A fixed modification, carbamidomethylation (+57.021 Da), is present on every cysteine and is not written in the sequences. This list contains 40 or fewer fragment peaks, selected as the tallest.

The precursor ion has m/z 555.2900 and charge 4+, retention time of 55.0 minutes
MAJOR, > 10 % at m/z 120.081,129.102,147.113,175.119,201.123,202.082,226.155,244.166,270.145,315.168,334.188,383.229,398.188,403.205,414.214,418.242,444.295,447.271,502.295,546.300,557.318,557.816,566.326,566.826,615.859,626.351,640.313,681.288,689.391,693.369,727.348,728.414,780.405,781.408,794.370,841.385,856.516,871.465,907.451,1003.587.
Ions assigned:
* 147.11 = y1 +K
* 244.17 = y2 +P
* 728.41 = y6
* 856.52 = y7 +K
* 1003.59 = y8 +F
* 502.30 = y8++
* 566.33 = y9++ +Q
* 615.86 = y10++ +V
* 689.39 = y11++ +F
* 398.19 = b3 +M(ox)IH
* 640.31 = b5 +LE
* 727.35 = b6 +S
* 841.39 = b7 +N
* 129.10 = y1-H2O
* 226.16 = y2-H2O
* 557.32 = y9-H2O++
* 557.82 = y9-NH3++
* 781.41 = y13-NH3++
* 334.19 = b3-CH4SO
* 447.27 = b4-CH4SO
* 202.08 = internal SN
* 120.08 = immonium F
* 566.83 = y9++ isotope
Call: M(ox)IHLESNFVQFKEELLPK, highly likely, 90%
Mods: oxidation on M1
Formula: C102H160N24O29S
Calculated monoisotopic mass: 2217.1504 Da
Share of listed intensity explained: 59%
Cleavages seen: 11 of 17
Protein match: Trafficking protein particle complex subunit 10 (TRAPPC10, P48553)
Location: 58-75
Protein's organism: Homo sapiens
Precursor neutral mass: 2217.131 Da

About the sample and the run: The analysed material came from Homo sapiens. Proteolysis: trypsin. The data were collected using HCD fragmentation.